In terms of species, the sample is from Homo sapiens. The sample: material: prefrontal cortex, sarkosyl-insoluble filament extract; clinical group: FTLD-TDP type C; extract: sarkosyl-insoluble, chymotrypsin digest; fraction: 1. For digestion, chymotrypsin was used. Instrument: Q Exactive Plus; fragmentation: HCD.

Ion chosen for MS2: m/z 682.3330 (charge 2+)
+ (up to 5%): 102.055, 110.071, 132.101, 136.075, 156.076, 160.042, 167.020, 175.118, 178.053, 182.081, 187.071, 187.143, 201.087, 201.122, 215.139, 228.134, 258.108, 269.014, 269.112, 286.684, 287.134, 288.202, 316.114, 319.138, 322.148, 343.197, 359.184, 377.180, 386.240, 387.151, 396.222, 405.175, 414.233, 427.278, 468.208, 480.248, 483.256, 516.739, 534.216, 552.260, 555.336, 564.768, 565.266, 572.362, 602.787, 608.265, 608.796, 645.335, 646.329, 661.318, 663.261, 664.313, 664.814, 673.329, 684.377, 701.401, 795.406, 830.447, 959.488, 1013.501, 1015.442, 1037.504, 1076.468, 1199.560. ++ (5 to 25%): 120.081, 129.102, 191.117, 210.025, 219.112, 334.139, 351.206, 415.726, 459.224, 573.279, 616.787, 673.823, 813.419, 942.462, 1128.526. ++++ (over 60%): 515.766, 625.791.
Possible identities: {"FADAEEEQRRL": "99%"}
Elemental formula: C57H90N18O21; Error: -1.0 ppm; Cleavages seen: 9 of 10; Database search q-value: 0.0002; Protein match: Vesicle-fusing ATPase (NSF, P46459); Position in protein: 306-316; Species: Homo sapiens; Observed mass: 1362.651 Da
Annotation: [(102.055, "imm(E)"), (120.081, "imm(F)"), (132.101, "y1"), (187.071, "int(AD)"), (191.117, "a2"), (201.087, "int(AE)"), (219.112, "b2"), (258.108, "int(EQ)"), (288.202, "y2"), (316.114, "int(DAE)"), (334.139, "b3"), (351.206, "y5++"), (377.180, "a4"), (387.151, "int(EEQ)"), (405.175, "b4"), (415.726, "y6++"), (427.278, "y3-NH3"), (480.248, "y7++"), (515.766, "y8++"), (534.216, "b5"), (555.336, "y4-NH3"), (564.768, "y9-NH3++"), (565.266, "y9-NH3++ isotope"), (572.362, "y4"), (573.279, "y9++"), (608.796, "y10++"), (616.787, "b10++"), (663.261, "b6"), (673.329, "precursor-H2O++"), (673.823, "precursor-NH3++"), (684.377, "y5-NH3"), (701.401, "y5"), (813.419, "y6-NH3"), (830.447, "y6"), (942.462, "y7-NH3"), (959.488, "y7"), (1013.501, "y8-NH3"), (1076.468, "b9"), (1128.526, "y9-NH3"), (1199.560, "y10-NH3")]